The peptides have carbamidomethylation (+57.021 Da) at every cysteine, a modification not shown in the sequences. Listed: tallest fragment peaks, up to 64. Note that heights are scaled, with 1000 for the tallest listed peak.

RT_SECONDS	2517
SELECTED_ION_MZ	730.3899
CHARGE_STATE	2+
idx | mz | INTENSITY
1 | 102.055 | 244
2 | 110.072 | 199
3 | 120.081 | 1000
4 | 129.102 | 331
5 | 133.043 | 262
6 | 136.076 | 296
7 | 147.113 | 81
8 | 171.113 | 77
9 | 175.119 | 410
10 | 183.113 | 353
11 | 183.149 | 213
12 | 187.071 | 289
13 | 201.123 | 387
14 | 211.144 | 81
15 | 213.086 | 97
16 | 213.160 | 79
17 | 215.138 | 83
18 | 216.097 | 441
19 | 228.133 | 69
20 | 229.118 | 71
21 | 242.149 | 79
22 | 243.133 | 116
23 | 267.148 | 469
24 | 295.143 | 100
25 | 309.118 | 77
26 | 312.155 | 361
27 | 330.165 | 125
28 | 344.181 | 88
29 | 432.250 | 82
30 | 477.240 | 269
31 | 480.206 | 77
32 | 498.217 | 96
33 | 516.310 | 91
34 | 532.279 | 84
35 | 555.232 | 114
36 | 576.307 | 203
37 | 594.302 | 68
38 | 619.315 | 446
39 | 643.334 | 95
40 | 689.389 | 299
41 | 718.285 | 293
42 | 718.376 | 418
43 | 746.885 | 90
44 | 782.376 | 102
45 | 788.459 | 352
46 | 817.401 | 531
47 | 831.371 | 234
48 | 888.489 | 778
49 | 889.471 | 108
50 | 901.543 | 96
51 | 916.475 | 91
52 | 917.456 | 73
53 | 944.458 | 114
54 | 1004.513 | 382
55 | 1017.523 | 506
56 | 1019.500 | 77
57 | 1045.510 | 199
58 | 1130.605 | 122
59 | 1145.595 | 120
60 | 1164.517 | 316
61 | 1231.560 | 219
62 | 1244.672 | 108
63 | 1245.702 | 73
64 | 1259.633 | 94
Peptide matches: {"VTELEGLVSQASAR": "99%"}
Modified residues: none | Monoisotopic mass: 1458.7678 Da | Explained intensity: 31% | Cleavages seen: 8 of 13 | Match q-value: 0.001 | Taxon: Toxoplasma gondii | Precursor neutral mass: 1458.765 Da | Residues the ladder does not order: V1-T2, G6-L7, Q10-A13
Identified fragments: 102.055 -> imm E, 175.119 -> y1+, 183.113 -> b2-H2O+, 201.123 -> b2+, 312.155 -> b3-H2O+, 330.165 -> b3+, 344.181 -> internal-TEL, 532.279 -> y5+, 619.315 -> y6+, 718.376 -> y7+, 888.489 -> y9+, 1017.523 -> y10+, 1130.605 -> y11+

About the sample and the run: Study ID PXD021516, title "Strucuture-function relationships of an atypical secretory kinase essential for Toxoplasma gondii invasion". In terms of species, the sample is from Toxoplasma gondii GT1. Toxoplasma gondii tachyzoites with the rhoptry kinase RON13 knocked down were compared with parental parasites. RON4 was immunoprecipitated and analysed by mass spectrometry to study the RON complex. The study aims to show how RON13 affects phosphorylation and invasion. The protease here was trypsin. Instrument for these spectra: Q Exactive Plus.